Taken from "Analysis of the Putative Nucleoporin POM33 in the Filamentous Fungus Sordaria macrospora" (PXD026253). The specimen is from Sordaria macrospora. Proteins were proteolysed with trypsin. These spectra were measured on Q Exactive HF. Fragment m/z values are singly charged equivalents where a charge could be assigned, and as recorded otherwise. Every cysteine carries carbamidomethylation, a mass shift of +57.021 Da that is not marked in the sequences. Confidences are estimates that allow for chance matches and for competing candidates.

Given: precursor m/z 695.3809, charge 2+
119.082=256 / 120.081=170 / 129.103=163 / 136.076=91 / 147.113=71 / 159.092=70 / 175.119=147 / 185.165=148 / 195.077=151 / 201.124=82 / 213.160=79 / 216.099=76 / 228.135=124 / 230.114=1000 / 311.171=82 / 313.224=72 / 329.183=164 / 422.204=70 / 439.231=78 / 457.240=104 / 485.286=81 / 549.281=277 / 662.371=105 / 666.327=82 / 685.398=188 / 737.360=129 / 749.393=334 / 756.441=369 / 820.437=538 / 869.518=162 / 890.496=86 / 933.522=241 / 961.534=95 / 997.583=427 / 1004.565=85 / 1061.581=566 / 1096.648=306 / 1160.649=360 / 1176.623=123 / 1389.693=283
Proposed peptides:
#1 TQVGAIASLGGM[+15.9949]IR: confident
Mods: oxidation on M12; Precursor error: +1.9 ppm; Matched intensity: 72%; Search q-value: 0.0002; Precursor neutral mass: 1388.747 Da; Stretches of unproven order: T1-Q2, G10-I13
Peaks accounted for:
119.082=256 [?] / 120.081=170 [?] / 129.103=163 [?] / 136.076=91 [?] / 147.113=71 [?] / 159.092=70 [?] / 175.119=147 [y1] / 185.165=148 [?] / 195.077=151 [?] / 201.124=82 [SL internal] / 213.160=79 [?] / 216.099=76 [?] / 228.135=124 [QV internal] / 230.114=1000 [b2] / 311.171=82 [b3-H2O] / 313.224=72 [?] / 329.183=164 [b3] / 422.204=70 [?] / 439.231=78 [b5-H2O] / 457.240=104 [b5] / 485.286=81 [y5-CH4SO] / 549.281=277 [y5] / 662.371=105 [y6] / 666.327=82 [?] / 685.398=188 [y7-CH4SO] / 737.360=129 [?] / 749.393=334 [y7] / 756.441=369 [y8-CH4SO] / 820.437=538 [y8] / 869.518=162 [y9-CH4SO] / 890.496=86 [?] / 933.522=241 [y9] / 961.534=95 [?] / 997.583=427 [y11-CH4SO] / 1004.565=85 [y10] / 1061.581=566 [y11] / 1096.648=306 [y12-CH4SO] / 1160.649=360 [y12] / 1176.623=123 [?] / 1389.693=283 [?]